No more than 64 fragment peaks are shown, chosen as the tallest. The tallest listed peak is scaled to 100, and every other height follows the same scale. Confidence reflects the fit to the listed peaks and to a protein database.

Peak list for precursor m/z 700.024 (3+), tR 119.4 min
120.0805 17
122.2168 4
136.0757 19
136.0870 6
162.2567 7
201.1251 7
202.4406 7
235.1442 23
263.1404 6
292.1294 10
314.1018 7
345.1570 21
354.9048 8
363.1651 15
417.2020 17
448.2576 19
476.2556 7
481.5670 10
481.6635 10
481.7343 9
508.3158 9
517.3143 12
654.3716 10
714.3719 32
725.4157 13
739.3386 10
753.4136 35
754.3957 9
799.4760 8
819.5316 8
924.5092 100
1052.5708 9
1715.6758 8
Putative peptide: VYSQDPQDLDIVAHALTGR
Estimated confidence: 90%
Molecular formula: C91H144N26O31
Intensity explained: 24%
Backbone bonds with an ion: 5 of 18
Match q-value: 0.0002
Organism: Homo sapiens
Peak identities:
mz,ion
136.0757,imm. Y
235.1442,a2
263.1404,b2
517.3143,y5
654.3716,y6
725.4157,y7
753.4136,y14^2

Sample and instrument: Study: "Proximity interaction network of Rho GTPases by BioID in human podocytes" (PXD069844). The biological source of the sample is Homo sapiens. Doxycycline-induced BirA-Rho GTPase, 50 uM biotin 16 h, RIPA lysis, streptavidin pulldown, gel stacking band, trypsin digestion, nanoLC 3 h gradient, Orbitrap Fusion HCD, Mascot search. The sample: material: immortalized podocytes, streptavidin pulldown; treatment: BioID bait Rac1; genotype: nucleotide-free mutant. Protease for the digest: trypsin. Acquired on Orbitrap Fusion.